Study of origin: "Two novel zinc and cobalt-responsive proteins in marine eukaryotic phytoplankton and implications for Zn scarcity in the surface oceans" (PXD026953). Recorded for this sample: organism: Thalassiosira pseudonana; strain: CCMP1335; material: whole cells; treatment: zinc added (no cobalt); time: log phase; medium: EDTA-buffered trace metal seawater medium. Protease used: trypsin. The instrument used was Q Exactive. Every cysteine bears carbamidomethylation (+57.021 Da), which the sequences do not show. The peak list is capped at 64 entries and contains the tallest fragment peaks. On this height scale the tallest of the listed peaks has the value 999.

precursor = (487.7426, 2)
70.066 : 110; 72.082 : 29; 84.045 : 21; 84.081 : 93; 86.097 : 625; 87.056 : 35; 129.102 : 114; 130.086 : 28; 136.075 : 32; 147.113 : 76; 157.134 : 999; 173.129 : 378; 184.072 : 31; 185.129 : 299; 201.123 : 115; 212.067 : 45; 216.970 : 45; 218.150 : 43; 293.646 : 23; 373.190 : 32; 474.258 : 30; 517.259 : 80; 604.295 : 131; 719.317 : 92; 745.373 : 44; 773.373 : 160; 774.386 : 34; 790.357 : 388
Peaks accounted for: y1 147.113, y2 218.150, y5 517.259, y6 604.295, y7 719.317, y8 790.357, b2 185.129, y1-H2O 129.102, y1-NH3 130.086, y2-NH3 201.123, y6-H2O++ 293.646, a2 157.134, immonium P 70.066, immonium K-NH3 84.081, immonium L/I 86.097
Shortlist:
- AIADSPSDAK	95%
Modifications: none; Theoretical neutral mass: 973.4716 Da; Cleavages seen: 6 of 9; Residues the ladder does not order: A1-I2, P6-D8